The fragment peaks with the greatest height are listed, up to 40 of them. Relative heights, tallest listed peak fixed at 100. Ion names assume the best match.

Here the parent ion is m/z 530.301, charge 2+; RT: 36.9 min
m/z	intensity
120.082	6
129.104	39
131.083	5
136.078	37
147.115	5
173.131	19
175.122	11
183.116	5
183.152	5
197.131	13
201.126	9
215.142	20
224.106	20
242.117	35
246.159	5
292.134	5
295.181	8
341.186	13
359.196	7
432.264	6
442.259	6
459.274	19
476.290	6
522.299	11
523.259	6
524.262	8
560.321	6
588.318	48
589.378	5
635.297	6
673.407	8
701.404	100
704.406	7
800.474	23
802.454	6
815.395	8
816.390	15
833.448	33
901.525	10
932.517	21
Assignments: y1 (175.122), y2 (246.159), y4 (459.274), y5 (588.318), y6 (701.404), y7 (800.474), y8 (901.525), b4 (359.196), y8-H2O 2+ (442.259), b3-H2O (242.117), b4-H2O (341.186), a2 (131.083), int(TV-CO) (173.131), int(TV-H2O) (183.116), int(TV) (201.126)
Best hit: GTTVIENVAR [99%]
PTMs: none | Molecular formula: C44H78N14O16 | Backbone bonds with an ion: 7 of 9 | Protein match: UDP-N-acetylglucosamine 1-carboxyvinyltransferase (murA, A0AAW9JLJ6) | Species: Carnobacterium maltaromaticum | Observed mass: 1058.587 Da
Probably mixed in: AGMELQGTVR, 2+, precursor 531.28. Ions: y4 (432.264), y5 (560.321), y6 (673.407), y7 (802.454)

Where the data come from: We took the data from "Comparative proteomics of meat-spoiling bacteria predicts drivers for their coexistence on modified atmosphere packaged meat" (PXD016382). Experimental condition: material: bacterial cells; medium: meat simulation medium; time: exponential growth phase. Digestion: trypsin. Spectra were acquired by HCD fragmentation; the instrument was Q Exactive HF-X.